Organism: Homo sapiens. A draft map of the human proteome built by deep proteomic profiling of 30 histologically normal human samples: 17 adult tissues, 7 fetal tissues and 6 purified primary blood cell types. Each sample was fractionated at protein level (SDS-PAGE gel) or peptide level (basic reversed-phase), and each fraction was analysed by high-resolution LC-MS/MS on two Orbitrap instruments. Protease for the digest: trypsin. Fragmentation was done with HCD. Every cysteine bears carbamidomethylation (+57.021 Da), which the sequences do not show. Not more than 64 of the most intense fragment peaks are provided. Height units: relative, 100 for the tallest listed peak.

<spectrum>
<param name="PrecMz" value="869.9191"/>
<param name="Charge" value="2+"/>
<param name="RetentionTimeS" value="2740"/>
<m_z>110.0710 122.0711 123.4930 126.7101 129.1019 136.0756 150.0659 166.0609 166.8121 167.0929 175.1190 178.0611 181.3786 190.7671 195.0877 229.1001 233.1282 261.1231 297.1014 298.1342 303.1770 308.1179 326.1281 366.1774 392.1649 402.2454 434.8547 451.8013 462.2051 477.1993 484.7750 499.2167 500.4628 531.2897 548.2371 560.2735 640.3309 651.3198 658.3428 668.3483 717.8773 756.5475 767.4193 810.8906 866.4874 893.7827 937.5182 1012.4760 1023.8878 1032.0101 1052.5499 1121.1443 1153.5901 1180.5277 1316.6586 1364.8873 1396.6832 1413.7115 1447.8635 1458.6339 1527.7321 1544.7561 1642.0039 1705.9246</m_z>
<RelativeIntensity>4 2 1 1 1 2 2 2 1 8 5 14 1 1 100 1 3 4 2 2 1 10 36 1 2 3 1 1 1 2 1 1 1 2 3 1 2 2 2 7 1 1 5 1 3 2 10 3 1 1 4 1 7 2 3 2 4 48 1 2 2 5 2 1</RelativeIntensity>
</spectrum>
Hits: {"GHMPYTDAVVHEVQR": "firm, 99%"}
Formula: C75H115N23O23S; Precursor mass error: -1.2 ppm; Share of listed intensity explained: 82%; Bond coverage: 13 of 14; Neutral mass: 1737.824 Da
Peak annotations: 110.0710 [imm. H], 136.0756 [imm. Y], 167.0929 [a2], 175.1190 [y1], 195.0877 [b2], 229.1001 [internal MP], 233.1282 [internal PY-CO], 261.1231 [internal PY], 298.1342 [a3], 303.1770 [y2], 308.1179 [b3-H2O], 326.1281 [b3], 366.1774 [internal VHE], 392.1649 [internal MPY], 402.2454 [y3], 477.1993 [internal PYTD], 531.2897 [y4], 548.2371 [internal PYTDA], 651.3198 [y5-NH3], 668.3483 [y5], 767.4193 [y6], 866.4874 [y7], 937.5182 [y8], 1052.5499 [y9], 1153.5901 [y10], 1316.6586 [y11], 1396.6832 [y12-NH3], 1413.7115 [y12], 1527.7321 [y13-NH3], 1544.7561 [y13]